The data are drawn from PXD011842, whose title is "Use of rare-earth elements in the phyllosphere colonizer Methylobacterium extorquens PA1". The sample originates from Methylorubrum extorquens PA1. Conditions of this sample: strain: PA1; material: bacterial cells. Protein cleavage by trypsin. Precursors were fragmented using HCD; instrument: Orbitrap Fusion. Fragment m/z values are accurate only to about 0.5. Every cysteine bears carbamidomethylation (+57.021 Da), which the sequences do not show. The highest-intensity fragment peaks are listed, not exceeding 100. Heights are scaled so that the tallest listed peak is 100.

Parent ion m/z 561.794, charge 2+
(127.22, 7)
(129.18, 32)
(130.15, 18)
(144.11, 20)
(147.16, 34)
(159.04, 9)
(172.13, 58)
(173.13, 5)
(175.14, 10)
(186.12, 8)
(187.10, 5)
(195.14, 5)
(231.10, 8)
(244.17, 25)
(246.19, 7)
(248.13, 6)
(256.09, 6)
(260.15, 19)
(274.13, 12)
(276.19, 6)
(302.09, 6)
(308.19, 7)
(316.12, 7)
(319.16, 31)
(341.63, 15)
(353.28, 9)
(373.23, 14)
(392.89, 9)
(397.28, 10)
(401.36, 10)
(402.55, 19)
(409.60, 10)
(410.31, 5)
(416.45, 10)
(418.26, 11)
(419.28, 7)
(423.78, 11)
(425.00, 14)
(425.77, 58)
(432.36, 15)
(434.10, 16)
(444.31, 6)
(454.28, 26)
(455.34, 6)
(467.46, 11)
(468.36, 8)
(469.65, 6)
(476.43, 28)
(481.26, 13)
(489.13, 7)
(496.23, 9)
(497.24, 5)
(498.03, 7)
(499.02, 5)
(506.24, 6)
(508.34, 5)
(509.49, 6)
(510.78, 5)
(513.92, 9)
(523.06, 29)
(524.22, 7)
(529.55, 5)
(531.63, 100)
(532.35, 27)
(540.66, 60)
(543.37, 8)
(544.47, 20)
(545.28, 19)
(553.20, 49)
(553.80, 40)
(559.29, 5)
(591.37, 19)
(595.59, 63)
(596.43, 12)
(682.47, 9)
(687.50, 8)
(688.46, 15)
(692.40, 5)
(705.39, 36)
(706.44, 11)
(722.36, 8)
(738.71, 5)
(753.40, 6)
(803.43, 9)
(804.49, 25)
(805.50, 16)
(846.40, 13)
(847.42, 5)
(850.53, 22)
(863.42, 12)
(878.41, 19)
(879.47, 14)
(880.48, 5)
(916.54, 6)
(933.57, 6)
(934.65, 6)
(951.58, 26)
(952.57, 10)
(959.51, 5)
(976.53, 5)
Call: (+43.01)-QFVNHGHIK 90%
Modified residues: carbamylation on the N-terminus | Monoisotopic mass: 1121.5730 Da | Intensity explained: 36% | Cleavages seen: 8 of 8 | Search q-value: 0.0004 | Taxon: Methylorubrum extorquens | Precursor neutral mass: 1121.573 Da | Order taken from the database: none
Matched peaks: y1-H2O at 129.18, a1 at 144.11, y1 at 147.16, b1 at 172.13, y2 at 260.15, b2-NH3 at 302.09, b2 at 319.16, y6++ at 353.28, y3 at 397.28, b3 at 418.26, y4 at 454.28, y4 iso1 at 455.34, y8++ at 476.43, b4 at 532.35, parent-H2O++ at 553.20, y5 at 591.37, y6 at 705.39, y6 iso1 at 706.44, y7 at 804.49, y7 iso1 at 805.50, b7-NH3 at 846.40, b7-NH3 iso1 at 847.42, b7 at 863.42, y8-H2O at 933.57, y8 at 951.58, y8 iso1 at 952.57, b8-NH3 at 959.51, b8 at 976.53